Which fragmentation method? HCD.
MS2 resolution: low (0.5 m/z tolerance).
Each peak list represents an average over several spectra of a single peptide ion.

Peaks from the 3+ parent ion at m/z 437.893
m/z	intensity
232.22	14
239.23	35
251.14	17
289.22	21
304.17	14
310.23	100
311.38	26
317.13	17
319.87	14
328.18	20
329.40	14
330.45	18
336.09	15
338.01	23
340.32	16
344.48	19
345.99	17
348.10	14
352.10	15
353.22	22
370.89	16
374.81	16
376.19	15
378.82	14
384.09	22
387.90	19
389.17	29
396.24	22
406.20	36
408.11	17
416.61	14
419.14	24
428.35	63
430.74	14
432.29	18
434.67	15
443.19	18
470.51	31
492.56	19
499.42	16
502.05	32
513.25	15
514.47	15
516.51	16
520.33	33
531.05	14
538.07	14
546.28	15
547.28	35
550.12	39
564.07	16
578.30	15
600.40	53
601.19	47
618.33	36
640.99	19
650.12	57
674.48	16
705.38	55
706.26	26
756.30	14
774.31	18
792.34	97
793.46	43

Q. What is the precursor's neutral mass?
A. That works out to 1310.657 Da: (m/z − 1.00728) × 3.

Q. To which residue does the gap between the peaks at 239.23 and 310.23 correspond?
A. The gap is 71.00, which matches alanine (A), residue mass 71.04.

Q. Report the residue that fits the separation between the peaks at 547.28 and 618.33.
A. Here the gap is 71.05, a match for alanine (A) with its residue mass of 71.04.

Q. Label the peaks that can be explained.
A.
239.23 b2
304.17 b6^2+
310.23 b3
353.22 y6^2+
432.29 y3
502.05 y9^2+
520.33 b5
547.28 y4
618.33 y5
705.38 y6
706.26 y6 iso1
792.34 y7
793.46 y7 iso1

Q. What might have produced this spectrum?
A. {"HTAPLSSADREK": 0.99}

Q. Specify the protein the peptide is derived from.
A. 23S rRNA (uracil(1939)-C(5))-methyltransferase RlmD (rlmD, P55135), residues 207 to 218.

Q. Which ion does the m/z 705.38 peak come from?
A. That peak, m/z 705.38, is y6: the last 6 residues (SADREK), charge 1+.

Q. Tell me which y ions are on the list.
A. y3, y4, y5, y6, y7 and y9.

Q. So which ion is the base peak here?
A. The ion observed at m/z 310.23 is b3. It represents the first 3 residues (HTA), charge 1+.